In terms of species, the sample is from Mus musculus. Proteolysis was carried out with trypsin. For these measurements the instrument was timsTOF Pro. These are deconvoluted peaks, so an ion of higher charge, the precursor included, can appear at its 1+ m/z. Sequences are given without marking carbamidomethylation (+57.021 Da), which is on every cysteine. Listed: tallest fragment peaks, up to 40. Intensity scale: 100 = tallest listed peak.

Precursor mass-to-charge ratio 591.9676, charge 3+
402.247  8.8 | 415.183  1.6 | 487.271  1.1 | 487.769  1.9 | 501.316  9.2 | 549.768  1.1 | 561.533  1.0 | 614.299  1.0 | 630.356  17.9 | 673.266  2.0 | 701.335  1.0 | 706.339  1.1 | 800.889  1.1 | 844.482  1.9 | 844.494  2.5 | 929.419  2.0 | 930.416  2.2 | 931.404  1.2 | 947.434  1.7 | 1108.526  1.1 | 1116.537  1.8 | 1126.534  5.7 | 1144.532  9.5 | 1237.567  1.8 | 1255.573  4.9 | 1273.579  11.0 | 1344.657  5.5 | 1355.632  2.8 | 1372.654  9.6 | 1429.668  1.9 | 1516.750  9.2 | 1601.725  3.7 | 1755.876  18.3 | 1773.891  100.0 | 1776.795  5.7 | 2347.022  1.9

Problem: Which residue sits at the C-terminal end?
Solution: Residue: arginine (R).

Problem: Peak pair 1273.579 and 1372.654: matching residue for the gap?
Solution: The peaks are 99.075 apart, matching valine (V) with residue mass 99.068.

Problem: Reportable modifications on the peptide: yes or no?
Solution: Yes: hydroxyisobutyrylation on K9.

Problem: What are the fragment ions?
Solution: y_4 (402.247); y_5 (501.316); y_6 (630.356); y_7 (844.494); y_8++ (487.271); y_13 (1516.750); b_8 (930.416); b_9 (1144.532); b_10 (1273.579); b_11 (1372.654); b_12 (1429.668); y_12-H2O++ (701.335); b_9-H2O (1126.534); b_10-H2O (1255.573); b_11-NH3 (1355.632); b_12-H2O++ (706.339); a_9 (1116.537); a_11 (1344.657); precursor (1773.891); int. PSTE (415.183); int. PSTEEE (673.266)

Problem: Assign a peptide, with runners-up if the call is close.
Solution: EKPSTEEEK[+86.0368]EVGGLR - 0.90

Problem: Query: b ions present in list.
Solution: b8, b9, b10, b11 and b12.